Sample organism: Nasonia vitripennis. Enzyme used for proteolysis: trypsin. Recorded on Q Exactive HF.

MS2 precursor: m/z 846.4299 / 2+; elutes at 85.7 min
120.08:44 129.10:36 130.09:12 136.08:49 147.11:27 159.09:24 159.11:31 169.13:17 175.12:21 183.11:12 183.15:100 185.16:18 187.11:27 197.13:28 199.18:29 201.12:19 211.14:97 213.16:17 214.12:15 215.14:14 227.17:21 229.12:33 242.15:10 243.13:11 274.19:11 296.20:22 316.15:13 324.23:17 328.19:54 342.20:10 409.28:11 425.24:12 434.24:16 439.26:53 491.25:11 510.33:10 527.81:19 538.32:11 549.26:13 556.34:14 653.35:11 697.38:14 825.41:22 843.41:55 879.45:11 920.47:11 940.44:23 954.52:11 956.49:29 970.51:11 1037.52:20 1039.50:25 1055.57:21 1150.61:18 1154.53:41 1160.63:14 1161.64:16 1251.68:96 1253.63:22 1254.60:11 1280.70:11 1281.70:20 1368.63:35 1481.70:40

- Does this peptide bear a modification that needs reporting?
  None to report.

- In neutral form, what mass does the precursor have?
  1690.845 Da, which is the difference m/z − 1.00728 multiplied by 2.

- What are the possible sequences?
  PLLDVDVDYLDTWK, near certain, 99%

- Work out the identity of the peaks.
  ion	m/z
y1-H2O	129.10
y1-NH3	130.09
imm Y	136.08
y1	147.11
imm W	159.09
a2	183.15
b2	211.14
b3	324.23
int LDV	328.19
int LLD	342.20
y3	434.24
b4	439.26
int VDYL	491.25
a5	510.33
b5	538.32
y4	549.26
b6	653.35
y6	825.41
y7	940.44
y8	1039.50
y9	1154.53
y11	1368.63
y12	1481.70

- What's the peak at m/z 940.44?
  mz=940.44; ion=y7; description=the last 7 residues (DYLDTWK), charge 1+

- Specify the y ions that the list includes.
  y1, y3, y4, y6, y7, y8, y9, y11 and y12.

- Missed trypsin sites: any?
  Missed cleavages: none.